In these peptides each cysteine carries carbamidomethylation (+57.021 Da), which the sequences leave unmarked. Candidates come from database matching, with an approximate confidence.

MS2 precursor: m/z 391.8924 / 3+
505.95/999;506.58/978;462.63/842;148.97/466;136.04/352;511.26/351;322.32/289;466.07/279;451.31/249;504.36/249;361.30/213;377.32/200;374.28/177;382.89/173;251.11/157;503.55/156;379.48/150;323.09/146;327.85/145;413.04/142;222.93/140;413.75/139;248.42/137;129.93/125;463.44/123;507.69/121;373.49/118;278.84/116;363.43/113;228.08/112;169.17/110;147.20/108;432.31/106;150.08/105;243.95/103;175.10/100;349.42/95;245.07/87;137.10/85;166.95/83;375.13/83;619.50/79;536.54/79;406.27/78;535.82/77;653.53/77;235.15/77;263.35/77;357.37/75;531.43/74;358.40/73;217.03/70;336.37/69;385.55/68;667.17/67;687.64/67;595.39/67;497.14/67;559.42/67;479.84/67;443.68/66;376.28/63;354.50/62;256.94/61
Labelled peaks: 147.20: y(1) +K, 248.42: y(2) +T, 361.30: y(3) +I, 432.31: y(4) +A, 503.55: y(5) +A, 687.64: y(7) +AL, 413.04: y(8)++ +H, 462.63: y(9)++ +V, 505.95: y(10)++ +S, 251.11: b(2) +YS, 336.37: b(6)++, 653.53: b(6)-H2O, 322.32: a(3), 136.04: imm Y
Leading candidate: YSVHALAAITK [high, 99%]
Matched intensity: 35%; Bond coverage: 9 of 10; Precursor neutral mass: 1172.655 Da; Order not fixed by the main ion series: A5-L6

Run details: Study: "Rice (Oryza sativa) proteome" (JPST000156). The sample analysed here came from Oryza sativa. Digestion protease: trypsin. What were the spectra measured on? LTQ Orbitrap. Fragment tolerance: 0.5 m/z.